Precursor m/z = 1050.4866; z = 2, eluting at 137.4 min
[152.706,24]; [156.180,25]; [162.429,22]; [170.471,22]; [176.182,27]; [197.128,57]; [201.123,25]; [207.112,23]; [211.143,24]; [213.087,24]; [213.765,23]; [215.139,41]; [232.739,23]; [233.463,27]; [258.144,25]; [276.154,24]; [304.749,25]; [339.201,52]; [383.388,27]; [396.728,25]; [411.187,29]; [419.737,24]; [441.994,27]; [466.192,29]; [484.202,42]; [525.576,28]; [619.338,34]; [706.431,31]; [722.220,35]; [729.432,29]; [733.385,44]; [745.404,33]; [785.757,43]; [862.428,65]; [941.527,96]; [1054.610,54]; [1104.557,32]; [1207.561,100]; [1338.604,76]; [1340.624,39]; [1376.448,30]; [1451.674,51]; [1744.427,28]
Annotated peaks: 619.338 y7; 733.385 y8 +N; 862.428 y9 +E; 1104.557 y11 +EI; 1207.561 y12 +C; 1338.604 y13 +M; 1451.674 y14 +L; 484.202 b5-H2O; 215.139 a2; 258.144 int IGS
Peptide call: EIGSDFLMCEIENGGTLGSK - 0.90
Modified residues: none
Chemical formula: C88H142N22O33S2
Calculated monoisotopic mass: 2098.9551 Da
Mass error: +1.7 ppm
Share of listed intensity explained: 33%
Bonds covered: 7 of 19
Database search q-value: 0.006
Observed mass: 2098.959 Da
Stretches of unproven order: E1-F6, E10-I11, G14-K20

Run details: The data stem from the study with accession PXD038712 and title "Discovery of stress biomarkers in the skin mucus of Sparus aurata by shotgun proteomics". Source organism: Sparus aurata. The sample: material: skin mucus; treatment: hypoxia. Digestion was done with trypsin. The peptides were measured on Q Exactive.